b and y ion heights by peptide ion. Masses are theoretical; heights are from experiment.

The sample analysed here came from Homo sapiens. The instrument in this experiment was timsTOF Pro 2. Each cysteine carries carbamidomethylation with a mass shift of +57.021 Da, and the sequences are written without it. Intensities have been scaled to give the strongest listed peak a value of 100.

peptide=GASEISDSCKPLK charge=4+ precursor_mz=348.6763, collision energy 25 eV
	peak 357.250 100 "y3"
	peak 260.197 46 "y2"
	peak 645.375 28 "y5"
	peak 458.225 24 "b5"
	peak 545.257 23 "b6"
	peak 485.345 21 "y4"

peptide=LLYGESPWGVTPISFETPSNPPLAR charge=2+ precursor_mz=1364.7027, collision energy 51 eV
	peak 553.346 100 "y5"
	peak 851.473 84 "y8"
	peak 1315.664 75 "y12"
	peak 952.521 58 "y9"
	peak 1413.741 58 "b13"
	peak 946.467 52 "b8"
	peak 754.421 49 "y7"
	peak 663.335 49 "b6"
	peak 667.389 49 "y6"
	peak 1003.488 45 "b9"
	peak 1525.801 45 "y14"
	peak 1203.604 33 "b11"
	peak 1102.557 19 "b10"

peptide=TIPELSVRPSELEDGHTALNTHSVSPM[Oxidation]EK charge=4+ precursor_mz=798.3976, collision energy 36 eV
	peak 607.276 100 "y5"
	peak 931.468 90 "b17^2+"
	peak 520.244 79 "y4"
	peak 715.851 75 "y13^2+"
	peak 1199.604 69 "b22^2+"
	peak 706.344 54 "y6"
	peak 1031.483 43 "y9"
	peak 793.376 42 "y7"
	peak 554.318 40 "b5"
	peak 870.404 24 "y16^2+"

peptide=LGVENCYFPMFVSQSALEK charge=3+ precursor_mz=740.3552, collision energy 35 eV
	peak 983.429 100 "b8"
	peak 692.352 82 "y12^2+"
	peak 618.818 77 "y11^2+"
	peak 1053.487 77 "y18^2+"
	peak 1139.577 72 "y10"
	peak 504.772 71 "y9^2+"
	peak 431.237 67 "y8^2+"
	peak 675.367 64 "y6"
	peak 975.442 57 "y16^2+"
	peak 1008.536 56 "y9"
	peak 861.468 55 "y8"
	peak 1211.522 52 "b10"
	peak 762.399 50 "y7"
	peak 460.277 46 "y4"
	peak 673.297 45 "b6"
	peak 1236.629 39 "y11"
	peak 1383.698 37 "y12"
	peak 547.309 31 "y5"
	peak 836.361 31 "b7"
	peak 1080.482 21 "b9"

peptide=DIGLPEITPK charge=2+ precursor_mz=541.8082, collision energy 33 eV
	peak 286.140 100 "b3"
	peak 684.393 98 "y6"
	peak 399.224 68 "b4"
	peak 839.451 53 "b8"
	peak 229.118 47 "b2"
	peak 587.340 47 "y5"
	peak 854.498 43 "y8"
	peak 345.213 43 "y3"
	peak 797.477 42 "y7"
	peak 496.277 9 "b5"